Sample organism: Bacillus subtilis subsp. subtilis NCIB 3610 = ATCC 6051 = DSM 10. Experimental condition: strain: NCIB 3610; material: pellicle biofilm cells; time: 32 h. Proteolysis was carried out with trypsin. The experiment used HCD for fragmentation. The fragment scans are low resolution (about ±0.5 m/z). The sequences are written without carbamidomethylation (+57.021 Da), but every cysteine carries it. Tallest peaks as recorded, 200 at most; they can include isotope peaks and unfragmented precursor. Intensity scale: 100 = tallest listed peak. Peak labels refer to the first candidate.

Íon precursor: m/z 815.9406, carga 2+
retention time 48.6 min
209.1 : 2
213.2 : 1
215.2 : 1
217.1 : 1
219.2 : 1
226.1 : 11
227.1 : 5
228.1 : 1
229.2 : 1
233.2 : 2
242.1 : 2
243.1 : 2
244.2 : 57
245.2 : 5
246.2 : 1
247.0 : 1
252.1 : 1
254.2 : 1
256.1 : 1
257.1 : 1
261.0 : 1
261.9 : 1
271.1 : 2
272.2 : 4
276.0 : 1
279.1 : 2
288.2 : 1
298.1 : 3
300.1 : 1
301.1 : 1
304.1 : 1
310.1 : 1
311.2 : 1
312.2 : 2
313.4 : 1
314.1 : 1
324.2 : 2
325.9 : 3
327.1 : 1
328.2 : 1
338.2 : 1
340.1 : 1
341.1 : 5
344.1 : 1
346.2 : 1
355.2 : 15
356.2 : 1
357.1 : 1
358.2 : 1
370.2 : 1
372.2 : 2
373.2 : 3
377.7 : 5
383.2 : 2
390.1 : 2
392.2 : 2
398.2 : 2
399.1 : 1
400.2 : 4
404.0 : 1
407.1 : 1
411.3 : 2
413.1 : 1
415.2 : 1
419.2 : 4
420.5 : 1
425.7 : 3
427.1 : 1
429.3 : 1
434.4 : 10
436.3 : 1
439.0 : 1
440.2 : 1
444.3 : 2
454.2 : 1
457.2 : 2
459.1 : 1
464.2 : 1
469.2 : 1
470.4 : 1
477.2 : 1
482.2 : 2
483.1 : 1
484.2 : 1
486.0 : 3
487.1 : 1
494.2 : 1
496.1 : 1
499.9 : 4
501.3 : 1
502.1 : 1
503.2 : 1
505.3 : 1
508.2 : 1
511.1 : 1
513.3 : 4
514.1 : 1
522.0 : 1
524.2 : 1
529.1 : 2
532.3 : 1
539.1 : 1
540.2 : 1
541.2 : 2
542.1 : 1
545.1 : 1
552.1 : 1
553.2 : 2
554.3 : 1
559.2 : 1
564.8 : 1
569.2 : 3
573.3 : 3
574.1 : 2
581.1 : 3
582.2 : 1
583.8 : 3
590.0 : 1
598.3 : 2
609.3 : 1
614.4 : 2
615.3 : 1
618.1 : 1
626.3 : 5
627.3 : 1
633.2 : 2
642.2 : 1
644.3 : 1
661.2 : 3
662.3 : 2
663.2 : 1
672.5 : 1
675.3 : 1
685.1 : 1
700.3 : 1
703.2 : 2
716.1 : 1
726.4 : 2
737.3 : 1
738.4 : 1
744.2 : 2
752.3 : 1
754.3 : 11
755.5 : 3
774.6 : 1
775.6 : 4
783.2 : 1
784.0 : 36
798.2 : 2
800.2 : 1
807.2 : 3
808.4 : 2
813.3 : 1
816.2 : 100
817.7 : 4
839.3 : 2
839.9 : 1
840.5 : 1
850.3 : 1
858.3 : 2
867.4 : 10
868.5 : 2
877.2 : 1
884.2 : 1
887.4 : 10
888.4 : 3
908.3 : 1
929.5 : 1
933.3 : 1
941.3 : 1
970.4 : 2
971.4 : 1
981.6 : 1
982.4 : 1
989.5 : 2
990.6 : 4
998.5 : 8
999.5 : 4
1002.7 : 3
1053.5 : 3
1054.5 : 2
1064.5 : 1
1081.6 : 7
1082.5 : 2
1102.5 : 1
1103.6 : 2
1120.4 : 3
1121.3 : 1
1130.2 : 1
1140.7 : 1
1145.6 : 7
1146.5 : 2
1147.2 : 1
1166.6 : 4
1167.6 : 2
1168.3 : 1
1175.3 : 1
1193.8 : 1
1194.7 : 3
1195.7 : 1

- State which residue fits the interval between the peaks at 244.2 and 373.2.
  The distance between the peaks is 129.0, which fits the residue mass of glutamate (E), 129.0.

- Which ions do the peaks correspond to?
  244.2	y2 +PK
373.2	y3 +E
271.1	b2 +RN
400.2	b3 +E
513.3	b4 +I
626.3	b5 +L
754.3	b6 +Q
377.7	b6 2+
867.4	b7 +L
434.4	b7 2+
998.5	b8 +M
1145.6	b9 +M[Oxidation]
226.1	y2-H2O
355.2	y3-H2O
383.2	b3-NH3
981.6	b8-NH3
243.1	a2
372.2	a3
356.2	y3-H2O isotope
514.1	b4 isotope
627.3	b5 isotope
755.5	b6 isotope
868.5	b7 isotope
982.4	b8-NH3 isotope
999.5	b8 isotope
1146.5	b9 isotope

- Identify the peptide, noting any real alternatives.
  RNEILQLMM[Oxidation]IEPK (0.99)

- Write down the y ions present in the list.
  y2 and y3.

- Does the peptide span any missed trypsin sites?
  1 skipped, after R1.

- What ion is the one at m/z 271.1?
  The signal at m/z 271.1 is annotated b2: the first 2 residues (RN), charge 1+.

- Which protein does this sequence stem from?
  Vegetative protein 296 (sufC, P80866), residues 155 to 167.